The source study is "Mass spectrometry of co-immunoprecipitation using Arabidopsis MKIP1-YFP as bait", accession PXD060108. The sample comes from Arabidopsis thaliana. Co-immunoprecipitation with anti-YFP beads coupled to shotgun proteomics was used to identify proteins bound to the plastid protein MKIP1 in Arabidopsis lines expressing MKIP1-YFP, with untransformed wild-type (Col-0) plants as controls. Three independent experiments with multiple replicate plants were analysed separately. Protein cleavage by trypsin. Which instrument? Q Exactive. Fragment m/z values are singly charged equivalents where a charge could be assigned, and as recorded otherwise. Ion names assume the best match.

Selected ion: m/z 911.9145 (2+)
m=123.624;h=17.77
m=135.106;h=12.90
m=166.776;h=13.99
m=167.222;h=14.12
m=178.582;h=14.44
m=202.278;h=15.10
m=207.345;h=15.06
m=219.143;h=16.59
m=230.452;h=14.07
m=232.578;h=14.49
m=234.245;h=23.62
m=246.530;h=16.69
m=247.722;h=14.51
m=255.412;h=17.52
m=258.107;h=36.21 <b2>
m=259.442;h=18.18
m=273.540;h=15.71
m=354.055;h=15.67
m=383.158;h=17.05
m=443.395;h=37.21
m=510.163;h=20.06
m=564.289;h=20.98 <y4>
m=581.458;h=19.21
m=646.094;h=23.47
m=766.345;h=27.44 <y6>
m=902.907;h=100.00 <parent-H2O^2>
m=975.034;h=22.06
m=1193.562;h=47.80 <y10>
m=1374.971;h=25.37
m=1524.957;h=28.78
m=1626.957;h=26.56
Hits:
* QEATAEADQLSDFQNR, probability 90%
Monoisotopic mass: 1821.8129 Da
Mass error: +0.8 ppm
Explained intensity: 32%
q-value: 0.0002
Observed mass: 1821.814 Da
Order taken from the database: Q1-E2, A3-E6, A7-L10, S11-D12, F13-R16